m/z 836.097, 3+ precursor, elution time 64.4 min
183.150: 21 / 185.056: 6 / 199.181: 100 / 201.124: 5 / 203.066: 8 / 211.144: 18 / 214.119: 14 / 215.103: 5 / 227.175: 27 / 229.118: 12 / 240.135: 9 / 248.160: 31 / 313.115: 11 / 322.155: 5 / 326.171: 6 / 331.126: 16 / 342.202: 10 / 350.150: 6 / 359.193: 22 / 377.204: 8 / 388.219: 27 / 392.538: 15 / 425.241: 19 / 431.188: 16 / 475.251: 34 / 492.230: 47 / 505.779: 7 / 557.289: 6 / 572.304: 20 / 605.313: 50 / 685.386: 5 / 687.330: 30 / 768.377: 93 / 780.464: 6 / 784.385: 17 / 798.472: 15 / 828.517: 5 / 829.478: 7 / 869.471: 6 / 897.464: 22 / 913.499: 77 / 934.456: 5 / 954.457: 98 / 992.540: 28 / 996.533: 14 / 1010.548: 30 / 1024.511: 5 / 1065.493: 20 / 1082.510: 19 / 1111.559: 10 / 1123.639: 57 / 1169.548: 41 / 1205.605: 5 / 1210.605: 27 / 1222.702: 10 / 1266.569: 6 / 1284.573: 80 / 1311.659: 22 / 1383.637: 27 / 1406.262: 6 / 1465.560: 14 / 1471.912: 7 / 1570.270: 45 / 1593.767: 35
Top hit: LIDSQKIDPLVDSQWYLDETK [99%]
Modified residues: none; Elemental formula: C113H176N26O38; Explained intensity: 74%; Order not shown by the fragments: S4-Q5, T20-K21
Identified fragments:
183.150: 21 int PL-CO / 185.056: 6 int DS-H2O / 199.181: 100 a2 / 201.124: 5 int ID-CO / 203.066: 8 int DS / 211.144: 18 int PL / 214.119: 14 ? / 215.103: 5 int VD / 227.175: 27 b2 / 229.118: 12 int ID / 240.135: 9 ? / 248.160: 31 y2 / 313.115: 11 int DSQ-H2O / 322.155: 5 int WY-CO / 326.171: 6 int IDP / 331.126: 16 int DSQ / 342.202: 10 b3 / 350.150: 6 int WY / 359.193: 22 y3-H2O / 377.204: 8 y3 / 388.219: 27 ? / 392.538: 15 ? / 425.241: 19 int DPLV / 431.188: 16 ? / 475.251: 34 ? / 492.230: 47 y4 / 505.779: 7 b9++ / 557.289: 6 b5 / 572.304: 20 ? / 605.313: 50 y5 / 685.386: 5 b6 / 687.330: 30 ? / 768.377: 93 y6 / 780.464: 6 b7-H2O / 784.385: 17 ? / 798.472: 15 b7 / 828.517: 5 ? / 829.478: 7 ? / 869.471: 6 ? / 897.464: 22 ? / 913.499: 77 b8 / 934.456: 5 ? / 954.457: 98 y7 / 992.540: 28 b9-H2O / 996.533: 14 ? / 1010.548: 30 b9 / 1024.511: 5 ? / 1065.493: 20 y8-NH3 / 1082.510: 19 y8 / 1111.559: 10 ? / 1123.639: 57 b10 / 1169.548: 41 y9 / 1205.605: 5 ? / 1210.605: 27 ? / 1222.702: 10 b11 / 1266.569: 6 y10-H2O / 1284.573: 80 y10 / 1311.659: 22 ? / 1383.637: 27 y11 / 1406.262: 6 ? / 1465.560: 14 ? / 1471.912: 7 ? / 1570.270: 45 ? / 1593.767: 35 y13
Further peaks fit a co-eluting peptide: AAAFTSMYQLISPSGK (2+), giving b3 214.119, y4 388.219, y5 475.251, y8 829.478, y11 1210.605, y12 1311.659

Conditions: Taxonomy: Schistosoma mansoni. Experimental condition: material: esophageal fragment; time: adult, 45 days after mouse infection. The proteins underwent trypsin digestion.